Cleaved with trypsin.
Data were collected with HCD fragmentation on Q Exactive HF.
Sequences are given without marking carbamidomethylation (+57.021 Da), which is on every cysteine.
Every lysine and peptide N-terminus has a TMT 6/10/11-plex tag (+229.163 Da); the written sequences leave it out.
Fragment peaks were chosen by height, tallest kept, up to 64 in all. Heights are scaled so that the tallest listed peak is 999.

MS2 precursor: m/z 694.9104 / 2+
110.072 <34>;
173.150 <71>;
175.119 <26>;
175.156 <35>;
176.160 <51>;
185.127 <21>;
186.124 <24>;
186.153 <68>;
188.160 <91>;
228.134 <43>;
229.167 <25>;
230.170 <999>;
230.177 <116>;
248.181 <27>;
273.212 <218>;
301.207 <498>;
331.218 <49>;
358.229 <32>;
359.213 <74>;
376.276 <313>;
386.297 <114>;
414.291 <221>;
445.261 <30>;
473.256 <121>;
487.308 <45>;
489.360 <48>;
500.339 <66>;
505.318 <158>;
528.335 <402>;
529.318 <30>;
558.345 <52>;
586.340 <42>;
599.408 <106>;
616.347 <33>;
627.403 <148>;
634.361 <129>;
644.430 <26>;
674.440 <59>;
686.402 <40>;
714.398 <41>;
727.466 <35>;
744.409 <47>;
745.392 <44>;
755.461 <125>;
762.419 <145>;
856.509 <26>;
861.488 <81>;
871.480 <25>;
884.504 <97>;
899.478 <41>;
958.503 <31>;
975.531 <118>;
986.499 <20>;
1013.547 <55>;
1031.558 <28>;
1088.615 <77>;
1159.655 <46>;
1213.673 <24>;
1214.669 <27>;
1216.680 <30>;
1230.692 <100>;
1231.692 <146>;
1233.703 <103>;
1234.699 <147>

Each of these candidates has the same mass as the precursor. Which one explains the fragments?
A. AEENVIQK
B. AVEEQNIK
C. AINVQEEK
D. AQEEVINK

Selected: C, AINVQEEK. The b and y ion matches total 4 for A, 6 for B, 14 for C and 4 for D.

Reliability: secure
Fragment annotation: y1 = 376.276 | y2 = 505.318 | y3 = 634.361 | y4 = 762.419 | y5 = 861.488 | y6 = 975.531 | y7 = 1088.615 | b1 = 301.207 | b2 = 414.291 | b3 = 528.335 | b4 = 627.403 | b5 = 755.461 | b6 = 884.504 | b7 = 1013.547 | y2-18 = 487.308 | y3-18 = 616.347 | y4-18 = 744.409 | y4-17 = 745.392 | y6-17 = 958.503 | a1 = 273.212 | a2 = 386.297 | a3 = 500.339 | a4 = 599.408 | a5 = 727.466 | a6 = 856.509 | prec-17^2+ = 686.402 | IN internal = 228.134 | intact tag = 230.170